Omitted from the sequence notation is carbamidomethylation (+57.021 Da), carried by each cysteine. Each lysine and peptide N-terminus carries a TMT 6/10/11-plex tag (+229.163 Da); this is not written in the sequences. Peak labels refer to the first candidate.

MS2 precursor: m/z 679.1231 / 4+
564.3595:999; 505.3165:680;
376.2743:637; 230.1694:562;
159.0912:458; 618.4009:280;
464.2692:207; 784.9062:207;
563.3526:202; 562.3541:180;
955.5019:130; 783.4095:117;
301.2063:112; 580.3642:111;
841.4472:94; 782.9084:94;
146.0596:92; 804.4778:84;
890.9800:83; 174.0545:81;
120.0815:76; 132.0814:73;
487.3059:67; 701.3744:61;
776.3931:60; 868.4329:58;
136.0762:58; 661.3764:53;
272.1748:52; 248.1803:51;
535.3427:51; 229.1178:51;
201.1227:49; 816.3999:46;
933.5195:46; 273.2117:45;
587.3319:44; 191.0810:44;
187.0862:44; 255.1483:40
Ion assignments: 136.0762 [immonium Y]; 159.0912 [immonium W]; 201.1227 [internal DL-CO]; 229.1178 [internal DL]; 230.1694 [whole tag]; 273.2117 [a1]; 301.2063 [b1]; 376.2743 [y1]; 464.2692 [b2]; 487.3059 [y2-H2O]; 505.3165 [y2]; 535.3427 [a3]; 587.3319 [internal NKD]; 618.4009 [y3]; 701.3744 [internal DNNK]; 776.3931 [b9-NH3^2]; 784.9062 [b9^2]; 804.4778 [y4]; 841.4472 [b10^2]; 868.4329 [b5]; 890.9800 [b11^2]; 933.5195 [y5]; 955.5019 [b12^2]
Peptide: AYVW[Trp->Kynurenin]DNNKDLVEWLEK
Est. probability: 85%
PTMs: oxidation to kynurenine on W4 | Formula: C117[13C]12H196N25[15N]3O35 | Theoretical neutral mass: 2712.4732 Da | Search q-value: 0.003 | From protein: Acetyl-CoA carboxylase 1 (Acaca, Q5SWU9) | Location: 2260-2275

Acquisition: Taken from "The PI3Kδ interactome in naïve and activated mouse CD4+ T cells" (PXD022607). Organism: Mus musculus. The sample: material: CD4+ T cell blasts; extract: streptavidin affinity purification; mixed: p110δ-AviTag vs control pull-down, unstimulated vs TCR-stimulated. Digestion protease: trypsin. Peptides were fragmented with HCD and the spectra were recorded on Q Exactive Plus.